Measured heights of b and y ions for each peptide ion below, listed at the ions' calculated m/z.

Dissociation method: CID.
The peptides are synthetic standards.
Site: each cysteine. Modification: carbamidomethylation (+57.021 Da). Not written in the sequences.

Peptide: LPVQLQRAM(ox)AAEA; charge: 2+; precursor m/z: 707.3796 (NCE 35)
211.144 ... 24 b2
219.098 ... 36 y2
290.135 ... 48 y3
310.213 ... 59 b3
361.172 ... 59 y4
368.176 ... 12 y7 2+
418.261 ... 24 b7 2+
432.206 ... 12 y8 2+
438.271 ... 143 b4
453.780 ... 24 b8 2+
508.207 ... 95 y5
527.297 ... 107 b9 2+
551.355 ... 143 b5
552.777 ... 119 y10 2+
562.816 ... 416 b10 2+
579.244 ... 83 y6
598.334 ... 820 b11 2+
602.311 ... 71 y11 2+
650.838 ... 333 y12 2+
662.856 ... 999 b12 2+
679.414 ... 155 b6
735.345 ... 190 y7
835.515 ... 166 b7
863.404 ... 226 y8
906.552 ... 190 b8
976.488 ... 202 y9
1053.587 ... 166 b9
1104.547 ... 166 y10
1124.625 ... 95 b10
1195.662 ... 119 b11
1203.615 ... 83 y11

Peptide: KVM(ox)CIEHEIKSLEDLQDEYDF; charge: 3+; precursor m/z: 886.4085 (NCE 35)
281.113 ... 55 y2
444.177 ... 74 y3
457.715 ... 55 b7 2+
573.219 ... 37 y4
578.778 ... 74 b9 2+
642.826 ... 148 b10 2+
648.321 ... 37 b5
686.342 ... 74 b11 2+
688.246 ... 55 y5
742.884 ... 130 b12 2+
751.338 ... 37 y12 2+
777.363 ... 74 b6
807.880 ... 444 y13 2+
816.305 ... 130 y6
864.918 ... 462 b14 2+
872.402 ... 37 y14 2+
914.422 ... 55 b7
921.460 ... 518 b15 2+
929.389 ... 111 y7
940.931 ... 19 y15 2+
985.490 ... 814 b16 2+
1005.452 ... 37 y16 2+
1043.465 ... 518 b8
1044.416 ... 296 y8
1107.525 ... 999 b18 2+
1156.549 ... 130 b9
1173.458 ... 37 y9
1189.056 ... 758 b19 2+
1215.527 ... 37 y19 2+
1246.570 ... 333 b20 2+
1265.062 ... 111 y20 2+
1373.574 ... 19 y11

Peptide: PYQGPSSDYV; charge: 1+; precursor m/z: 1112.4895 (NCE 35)
389.182 ... 100 b3
396.177 ... 20 y3
446.203 ... 70 b4
483.209 ... 10 y4
570.241 ... 10 y5
630.288 ... 40 b6
667.293 ... 420 y6
717.320 ... 130 b7
724.315 ... 729 y7
832.347 ... 999 b8
852.373 ... 410 y8
995.411 ... 659 b9
1015.437 ... 130 y9

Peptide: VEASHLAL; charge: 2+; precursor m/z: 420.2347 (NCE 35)
132.102 ... 80 y1
203.139 ... 50 y2
227.145 ... 30 y4 2+
229.118 ... 519 b2
300.155 ... 50 b3
316.223 ... 20 y3
319.169 ... 40 b6 2+
354.687 ... 340 b7 2+
370.701 ... 10 y7 2+
387.187 ... 10 b4
453.282 ... 20 y4
524.246 ... 20 b5
540.314 ... 80 y5
611.351 ... 999 y6
637.330 ... 90 b6
708.367 ... 400 b7
740.394 ... 110 y7

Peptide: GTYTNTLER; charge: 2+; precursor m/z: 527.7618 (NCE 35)
175.119 ... 20 y1
304.162 ... 130 y2
417.246 ... 40 y3
423.187 ... 90 b4
448.727 ... 440 y7 2+
499.251 ... 30 y8 2+
518.293 ... 999 y4
537.230 ... 10 b5
632.336 ... 170 y5
638.278 ... 20 b6
733.384 ... 170 y6
751.362 ... 20 b7
880.405 ... 30 b8
896.447 ... 90 y7

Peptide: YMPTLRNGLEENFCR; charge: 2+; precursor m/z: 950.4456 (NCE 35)
295.111 ... 44 b2
335.150 ... 89 y2
438.723 ... 44 b7 2+
482.218 ... 155 y3
484.219 ... 44 y7 2+
512.729 ... 22 y8 2+
523.776 ... 22 b9 2+
569.751 ... 22 y9 2+
588.298 ... 67 b10 2+
596.261 ... 999 y4
606.296 ... 133 b5
647.802 ... 89 y10 2+
652.819 ... 67 b11 2+
704.344 ... 200 y11 2+
709.840 ... 22 b12 2+
725.304 ... 955 y5
762.397 ... 400 b6
783.375 ... 22 b13 2+
803.394 ... 621 y13 2+
854.346 ... 311 y6
863.390 ... 133 b14 2+
868.914 ... 44 y14 2+
876.440 ... 289 b7
933.461 ... 977 b8
967.430 ... 178 y7
1024.452 ... 644 y8
1046.545 ... 311 b9
1138.495 ... 799 y9
1175.588 ... 977 b10
1294.596 ... 44 y10
1304.630 ... 955 b11
1418.673 ... 244 b12
1565.742 ... 222 b13
1725.772 ... 178 b14

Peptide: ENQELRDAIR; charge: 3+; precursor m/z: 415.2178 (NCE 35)
288.203 ... 159 y2
315.688 ... 795 y5 2+
359.240 ... 114 y3
372.151 ... 999 b3
385.693 ... 68 b6 2+
436.751 ... 863 y7 2+
474.267 ... 182 y4
501.194 ... 318 b4